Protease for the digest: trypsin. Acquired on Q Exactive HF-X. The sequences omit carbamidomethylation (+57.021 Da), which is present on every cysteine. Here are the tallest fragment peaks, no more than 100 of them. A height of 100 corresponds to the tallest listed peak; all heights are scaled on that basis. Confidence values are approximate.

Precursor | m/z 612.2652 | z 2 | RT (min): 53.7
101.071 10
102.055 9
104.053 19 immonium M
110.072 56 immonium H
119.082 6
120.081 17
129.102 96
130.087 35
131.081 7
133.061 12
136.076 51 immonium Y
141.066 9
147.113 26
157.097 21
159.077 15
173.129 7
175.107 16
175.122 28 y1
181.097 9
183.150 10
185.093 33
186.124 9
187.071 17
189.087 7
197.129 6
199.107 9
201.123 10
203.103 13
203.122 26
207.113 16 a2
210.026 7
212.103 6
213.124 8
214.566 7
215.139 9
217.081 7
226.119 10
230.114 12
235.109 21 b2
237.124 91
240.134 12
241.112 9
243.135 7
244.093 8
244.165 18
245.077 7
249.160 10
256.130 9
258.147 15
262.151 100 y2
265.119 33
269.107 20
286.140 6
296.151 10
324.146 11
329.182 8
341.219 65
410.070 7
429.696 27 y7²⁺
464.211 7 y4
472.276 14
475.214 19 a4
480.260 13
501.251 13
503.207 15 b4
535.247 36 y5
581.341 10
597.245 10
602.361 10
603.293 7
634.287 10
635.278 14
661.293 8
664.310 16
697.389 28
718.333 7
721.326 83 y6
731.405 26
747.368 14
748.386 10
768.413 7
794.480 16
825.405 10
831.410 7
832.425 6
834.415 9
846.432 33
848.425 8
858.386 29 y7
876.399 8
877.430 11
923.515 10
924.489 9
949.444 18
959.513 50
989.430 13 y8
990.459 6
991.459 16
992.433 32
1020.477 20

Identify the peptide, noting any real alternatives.
YAMHWASDSR (prob. 99%)